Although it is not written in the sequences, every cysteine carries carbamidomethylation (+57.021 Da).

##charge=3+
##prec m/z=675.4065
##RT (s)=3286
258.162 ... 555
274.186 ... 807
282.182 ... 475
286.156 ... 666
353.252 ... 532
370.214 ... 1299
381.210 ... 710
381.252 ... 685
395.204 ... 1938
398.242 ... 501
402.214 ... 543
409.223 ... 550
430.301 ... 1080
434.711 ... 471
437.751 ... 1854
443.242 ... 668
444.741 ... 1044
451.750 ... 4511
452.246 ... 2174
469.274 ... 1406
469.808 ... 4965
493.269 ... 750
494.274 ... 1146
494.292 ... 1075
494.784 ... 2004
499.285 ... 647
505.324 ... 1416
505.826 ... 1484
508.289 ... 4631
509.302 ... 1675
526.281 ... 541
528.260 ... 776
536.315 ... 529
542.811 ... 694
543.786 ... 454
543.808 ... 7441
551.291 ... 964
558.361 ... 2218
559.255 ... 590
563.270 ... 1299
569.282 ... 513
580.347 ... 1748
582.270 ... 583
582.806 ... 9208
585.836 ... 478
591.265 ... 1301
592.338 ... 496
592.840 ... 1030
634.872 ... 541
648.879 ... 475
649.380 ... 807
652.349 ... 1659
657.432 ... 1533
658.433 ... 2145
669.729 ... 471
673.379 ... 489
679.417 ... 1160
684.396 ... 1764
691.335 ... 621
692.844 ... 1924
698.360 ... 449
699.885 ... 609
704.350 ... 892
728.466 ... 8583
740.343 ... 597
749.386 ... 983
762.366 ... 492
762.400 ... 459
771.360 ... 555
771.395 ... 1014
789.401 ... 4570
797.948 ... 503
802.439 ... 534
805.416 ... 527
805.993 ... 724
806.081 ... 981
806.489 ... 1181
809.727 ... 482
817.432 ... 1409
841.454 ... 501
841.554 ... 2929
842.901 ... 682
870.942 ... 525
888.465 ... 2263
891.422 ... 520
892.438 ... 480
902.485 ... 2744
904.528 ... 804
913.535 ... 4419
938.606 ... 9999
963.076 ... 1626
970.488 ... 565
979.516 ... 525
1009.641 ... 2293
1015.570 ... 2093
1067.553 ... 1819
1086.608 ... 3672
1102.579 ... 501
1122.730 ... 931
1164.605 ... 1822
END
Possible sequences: {"VVSQHTHLLAPIAVQAVLK": "high, 99%"}
Molecular formula: C93H158N26O24
Calculated mass: 2023.1942 Da
Measured neutral mass: 2023.198 Da
Residues whose order the peaks leave open: A16-K19
Peaks accounted for: int LAP = 282.18 | int PIAV = 381.25 | b7²⁺ = 395.20 | int VQAV = 398.24 | y4 = 430.30 | b8²⁺ = 451.75 | y9²⁺ = 469.81 | b9-H2O²⁺ = 499.29 | y10²⁺ = 505.32 | y10²⁺ 13C = 505.83 | b9²⁺ = 508.29 | b10²⁺ = 543.81 | b5 = 551.29 | y5 = 558.36 | y16³⁺ = 580.35 | b11²⁺ = 592.34 | b12²⁺ = 648.88 | b6 = 652.35 | y6 = 657.43 | precursor-NH3³⁺ = 669.73 | b13²⁺ = 684.40 | y7 = 728.47 | b7-H2O = 771.40 | b7 = 789.40 | y15²⁺ = 805.99 | y15²⁺ 13C = 806.49 | y8 = 841.55 | b8 = 902.49 | y17-H2O²⁺ = 904.53 | y17²⁺ = 913.54 | y9 = 938.61 | y18²⁺ = 963.08 | y10 = 1009.64 | b9 = 1015.57 | b10 = 1086.61 | y11 = 1122.73

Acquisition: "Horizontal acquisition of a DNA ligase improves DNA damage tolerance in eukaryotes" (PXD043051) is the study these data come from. The sample material stems from Adineta vaga. Sample details: material: whole animal soluble protein extract. The peptides come from proteins digested with trypsin. Instrument: timsTOF Pro.